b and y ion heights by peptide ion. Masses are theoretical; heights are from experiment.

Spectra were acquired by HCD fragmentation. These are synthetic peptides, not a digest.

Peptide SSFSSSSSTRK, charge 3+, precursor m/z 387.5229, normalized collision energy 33
(147.1128 100) = y1, (175.0713 46) = b2, (289.6665 17) = y5(2+),
(303.2139 10) = y2, (333.1825 21) = y6(2+), (376.6985 17) = y7(2+),
(404.2616 12) = y3, (420.2145 25) = y8(2+), (491.2936 37) = y4,
(537.2647 12) = y10(2+), (578.3256 58) = y5, (665.3577 65) = y6,
(752.3897 72) = y7, (839.4218 59) = y8

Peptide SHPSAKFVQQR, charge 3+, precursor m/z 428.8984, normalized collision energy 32
(175.1190 9) = y1, (225.0982 100) = b2, (265.6559 1) = y4(2+),
(303.1775 6) = y2, (322.1510 1) = b3, (339.1901 1) = y5(2+),
(378.1954 1) = b7(2+), (403.2376 9) = y6(2+), (409.1830 1) = b4,
(431.2361 27) = y3, (438.7561 8) = y7(2+), (480.2201 2) = b5,
(482.2722 20) = y8(2+), (530.3045 40) = y4, (530.7985 59) = y9(2+),
(608.3151 2) = b6, (677.3729 59) = y5, (805.4679 16) = y6,
(876.5050 14) = y7, (963.5370 15) = y8

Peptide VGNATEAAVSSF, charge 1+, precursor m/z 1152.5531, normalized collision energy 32
(157.0972 2) = b2, (166.0863 3) = y1, (253.1183 6) = y2,
(271.1401 25) = b3, (340.1503 9) = y3, (342.1772 35) = b4,
(439.2187 8) = y4, (443.2249 18) = b5, (572.2675 26) = b6,
(643.3046 48) = b7, (714.3417 100) = b8, (813.4101 26) = b9,
(882.4203 8) = y9, (900.4421 3) = b10

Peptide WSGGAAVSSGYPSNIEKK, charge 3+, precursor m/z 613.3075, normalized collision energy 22
(147.1128 3) = y1, (274.1186 27) = b2, (275.2078 2) = y2,
(408.2347 13) = y7(2+), (489.7664 3) = y8(2+), (561.7931 5) = y10(2+),
(605.3091 16) = y11(2+), (629.3042 3) = b7, (654.8433 13) = y12(2+),
(690.3619 14) = y13(2+), (716.3362 4) = b8, (725.8804 5) = y14(2+),
(754.3912 18) = y15(2+), (782.9019 100) = y16(2+), (803.3682 2) = b9,
(815.4622 17) = y7, (826.4179 51) = y17(2+), (846.4048 5) = b17(2+),
(860.3897 3) = b10, (1209.6110 3) = y11